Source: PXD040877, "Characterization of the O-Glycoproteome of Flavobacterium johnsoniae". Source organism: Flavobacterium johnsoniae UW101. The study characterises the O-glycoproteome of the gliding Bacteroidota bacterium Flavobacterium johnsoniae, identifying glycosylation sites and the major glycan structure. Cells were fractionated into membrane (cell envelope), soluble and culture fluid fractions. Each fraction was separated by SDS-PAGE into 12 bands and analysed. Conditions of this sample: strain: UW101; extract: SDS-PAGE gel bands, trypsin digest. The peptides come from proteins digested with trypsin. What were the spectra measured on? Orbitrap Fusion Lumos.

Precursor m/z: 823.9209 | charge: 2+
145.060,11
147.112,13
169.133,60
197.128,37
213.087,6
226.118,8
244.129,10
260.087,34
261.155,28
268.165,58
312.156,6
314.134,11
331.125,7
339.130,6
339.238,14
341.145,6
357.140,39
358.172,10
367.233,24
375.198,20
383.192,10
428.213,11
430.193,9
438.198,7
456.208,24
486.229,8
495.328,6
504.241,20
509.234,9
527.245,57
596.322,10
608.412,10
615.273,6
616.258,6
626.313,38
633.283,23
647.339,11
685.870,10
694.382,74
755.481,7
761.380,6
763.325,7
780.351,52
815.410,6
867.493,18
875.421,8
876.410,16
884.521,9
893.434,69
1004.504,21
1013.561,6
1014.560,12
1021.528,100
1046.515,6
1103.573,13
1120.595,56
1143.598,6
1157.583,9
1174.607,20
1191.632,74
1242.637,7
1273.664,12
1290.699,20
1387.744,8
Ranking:
1) SGDPVAVKLFEENNK: near certain, 99%
Elemental formula: C72H115N19O25
Theoretical neutral mass: 1645.8312 Da
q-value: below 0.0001
Source protein: Cytochrome c, class I (Fjoh_1634, A5FJF1)
Observed mass: 1645.827 Da
Assigned peaks:
1021.528: y8
1191.632: y10
694.382: y12^2
893.434: y7
169.133: internal-PV-CO
268.165: internal-PVA
527.245: b6
1120.595: y9
780.351: y6
357.140: b4
626.313: b7
197.128: internal-PV
260.087: b3
261.155: y2
456.208: b5
367.233: internal-PVAV
633.283: y5
1004.504: y8-NH3
1174.607: y10-NH3
375.198: y3
504.241: y4
1290.699: y11
867.493: b9
876.410: y7-NH3
147.112: y1
1103.573: y9-NH3
1273.664: y11-NH3
1014.560: b10
428.213: a5
145.060: b2
244.129: y2-NH3
608.412: internal-PVAVKL
383.192: internal-DPVA
358.172: y3-NH3
685.870: y12-NH3^2
596.322: y10^2
509.234: b6-H2O
486.229: y4-H2O
875.421: y7-H2O
1387.744: y12
763.325: y6-NH3
438.198: b5-H2O
312.156: internal-DPV
616.258: y5-NH3
1143.598: b11
339.130: b4-H2O
615.273: y5-H2O
495.328: internal-PVAVK
815.410: parent-NH3^2
213.087: internal-DP